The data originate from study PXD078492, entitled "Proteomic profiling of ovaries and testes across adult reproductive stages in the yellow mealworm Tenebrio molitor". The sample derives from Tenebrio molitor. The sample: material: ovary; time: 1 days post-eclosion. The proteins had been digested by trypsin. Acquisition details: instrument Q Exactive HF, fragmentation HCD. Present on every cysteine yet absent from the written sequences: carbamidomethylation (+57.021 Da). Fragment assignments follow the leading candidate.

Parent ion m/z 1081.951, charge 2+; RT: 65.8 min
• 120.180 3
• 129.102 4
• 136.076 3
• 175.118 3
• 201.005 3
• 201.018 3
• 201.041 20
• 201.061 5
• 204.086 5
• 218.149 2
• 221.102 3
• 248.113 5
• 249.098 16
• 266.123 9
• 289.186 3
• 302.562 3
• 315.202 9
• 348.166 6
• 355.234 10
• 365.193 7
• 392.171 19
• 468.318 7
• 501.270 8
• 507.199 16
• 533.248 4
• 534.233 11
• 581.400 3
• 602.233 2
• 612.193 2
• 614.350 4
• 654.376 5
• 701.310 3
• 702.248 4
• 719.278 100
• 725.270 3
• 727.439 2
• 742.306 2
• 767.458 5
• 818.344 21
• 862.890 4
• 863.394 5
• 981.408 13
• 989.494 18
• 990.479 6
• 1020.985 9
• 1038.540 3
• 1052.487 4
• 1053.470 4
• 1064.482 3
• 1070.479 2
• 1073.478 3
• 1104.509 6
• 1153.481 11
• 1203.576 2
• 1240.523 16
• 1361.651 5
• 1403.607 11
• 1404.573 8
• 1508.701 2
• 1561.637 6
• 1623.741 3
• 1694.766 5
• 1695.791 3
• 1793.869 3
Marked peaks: {"175.118": "y1 +R", "392.171": "y3 +CG", "507.199": "y4 +D", "719.278": "y6 +PD", "818.344": "y7 +V", "981.408": "y8 +Y", "1153.481": "y10 +AT", "1240.523": "y11 +S", "1403.607": "y12 +Y", "1561.637": "y14 +GT", "602.233": "b6", "702.248": "y6-17", "742.306": "b8-18", "136.076": "immonium Y"}
Candidate: ISDNGDGTYSATYVPDDCGR - almost certain
Mods: only the fixed ones
Molecular formula: C88H131N25O37S
Explained intensity: 45%
Bonds covered: 10 of 19
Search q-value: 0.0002
Protein: Calponin-homology (CH) domain-containing protein (GEV33_006062, A0A8J6HDC3)
Position in protein: 1488-1507